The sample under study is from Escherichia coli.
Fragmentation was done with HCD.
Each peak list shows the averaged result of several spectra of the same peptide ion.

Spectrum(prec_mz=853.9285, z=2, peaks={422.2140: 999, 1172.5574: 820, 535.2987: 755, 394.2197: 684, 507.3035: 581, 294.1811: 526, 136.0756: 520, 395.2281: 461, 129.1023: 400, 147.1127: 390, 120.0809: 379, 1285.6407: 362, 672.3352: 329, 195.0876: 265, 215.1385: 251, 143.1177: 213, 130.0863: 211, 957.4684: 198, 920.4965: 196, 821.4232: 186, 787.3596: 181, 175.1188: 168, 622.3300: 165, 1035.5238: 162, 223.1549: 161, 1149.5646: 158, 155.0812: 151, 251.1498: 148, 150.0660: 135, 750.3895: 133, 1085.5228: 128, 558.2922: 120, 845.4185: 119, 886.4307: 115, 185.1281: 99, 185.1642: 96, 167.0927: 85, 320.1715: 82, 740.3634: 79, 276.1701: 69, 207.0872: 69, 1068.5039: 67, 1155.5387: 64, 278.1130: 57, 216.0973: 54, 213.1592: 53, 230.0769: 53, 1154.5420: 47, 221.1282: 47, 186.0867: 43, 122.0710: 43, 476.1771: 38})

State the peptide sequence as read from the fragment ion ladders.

For precursor m/z 853.9285 and charge 2+: neutral mass 1705.842 Da.

Here is the y series, read from the C-terminus and starting from water plus a proton (19.018):
y1 147.1127: +128.0949 = K
y2 294.1811: +147.0684 = F
y3 395.2281: +101.0470 = T
y4 558.2922: +163.0641 = Y
y5 672.3352: +114.0430 = N
y6 787.3596: +115.0244 = D
y7 886.4307: +99.0711 = V
y8 957.4684: +71.0377 = A
y9 1085.5228: +128.0544 = Q
y10 1172.5574: +87.0346 = S
y11 1285.6407: +113.0833 = L/I
How far from the last y ion to MH+? 421.21 = an open gap

Reading from the N-terminal end, the b series starts at a proton (1.007):
b(n) 422.2140: +421.2067 = an open gap
b(n) 535.2987: +113.0847 = L/I
b(n) 622.3300: +87.0313 = S
b(n) 750.3895: +128.0595 = Q
b(n) 821.4232: +71.0337 = A
b(n) 920.4965: +99.0733 = V
b(n) 1035.5238: +115.0273 = D
b(n) 1149.5646: +114.0408 = N

From these steps alone: [421.2067]LSQAVDNYTFK. L is written for L/I.

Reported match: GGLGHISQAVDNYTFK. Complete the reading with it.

421.2067: GGLGH, 421.207 by calculation
Whole peptide: calculated 1705.842 Da, measured 1705.842.

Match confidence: 99%
Labelled peaks: b_5 = 422.2140 | y_10 = 1172.5574 | b_6 = 535.2987 | a_5 = 394.2197 | a_6 = 507.3035 | y_2 = 294.1811 | Y immonium = 136.0756 | y_3 = 395.2281 | y_1-H2O = 129.1023 | y_1 = 147.1127 | F immonium = 120.0809 | y_11 = 1285.6407 | y_5 = 672.3352 | int. GH = 195.0876 | y_1-NH3 = 130.0863 | y_8 = 957.4684 | b_10 = 920.4965 | b_9 = 821.4232 | y_6 = 787.3596 | b_7 = 622.3300 | b_11 = 1035.5238 | int. HI-CO = 223.1549 | b_12 = 1149.5646 | int. HI = 251.1498 | b_8 = 750.3895 | y_9 = 1085.5228 | y_4 = 558.2922 | precursor-NH3²⁺ = 845.4185 | y_7 = 886.4307 | int. GH-CO = 167.0927 | y_13²⁺ = 740.3634 | y_2-H2O = 276.1701 | y_9-NH3 = 1068.5039 | y_10-NH3 = 1155.5387 | int. NY = 278.1130 | int. SQ = 216.0973 | int. DN = 230.0769 | y_10-H2O = 1154.5420